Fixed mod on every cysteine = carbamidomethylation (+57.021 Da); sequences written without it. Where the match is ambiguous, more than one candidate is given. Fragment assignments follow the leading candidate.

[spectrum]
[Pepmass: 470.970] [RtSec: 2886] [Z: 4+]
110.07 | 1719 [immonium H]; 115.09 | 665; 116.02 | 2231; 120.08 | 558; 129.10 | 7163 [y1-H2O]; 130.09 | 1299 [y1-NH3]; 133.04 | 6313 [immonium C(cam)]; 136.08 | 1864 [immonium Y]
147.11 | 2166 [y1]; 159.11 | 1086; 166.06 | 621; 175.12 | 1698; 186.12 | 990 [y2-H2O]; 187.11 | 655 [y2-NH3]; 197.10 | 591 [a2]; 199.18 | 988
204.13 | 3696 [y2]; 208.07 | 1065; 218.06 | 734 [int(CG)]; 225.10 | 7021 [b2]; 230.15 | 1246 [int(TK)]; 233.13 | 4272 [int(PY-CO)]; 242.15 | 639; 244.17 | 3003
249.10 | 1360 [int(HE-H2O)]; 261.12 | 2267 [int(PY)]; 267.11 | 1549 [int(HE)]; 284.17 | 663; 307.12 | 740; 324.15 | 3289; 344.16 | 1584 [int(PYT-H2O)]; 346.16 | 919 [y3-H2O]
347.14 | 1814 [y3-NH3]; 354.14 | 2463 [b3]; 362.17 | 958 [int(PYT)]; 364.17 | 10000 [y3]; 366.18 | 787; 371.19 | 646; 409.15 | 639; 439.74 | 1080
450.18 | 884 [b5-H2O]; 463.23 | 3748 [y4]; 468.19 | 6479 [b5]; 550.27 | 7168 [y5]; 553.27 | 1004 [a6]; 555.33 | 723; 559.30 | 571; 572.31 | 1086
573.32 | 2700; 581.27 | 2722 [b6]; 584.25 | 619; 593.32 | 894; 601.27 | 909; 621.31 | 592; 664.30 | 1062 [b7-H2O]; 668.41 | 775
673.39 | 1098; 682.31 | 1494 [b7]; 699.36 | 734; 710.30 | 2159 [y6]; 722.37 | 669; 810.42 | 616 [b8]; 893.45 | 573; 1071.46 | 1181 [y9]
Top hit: SHEGGITKPYTCSVCGK - 0.99
Modified residues: only the fixed ones | Intensity explained: 74% | Order not shown by the fragments: S1-H2, P9-T11

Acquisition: The sample material stems from Homo sapiens. The protease used was trypsin. The spectra were recorded with HCD fragmentation.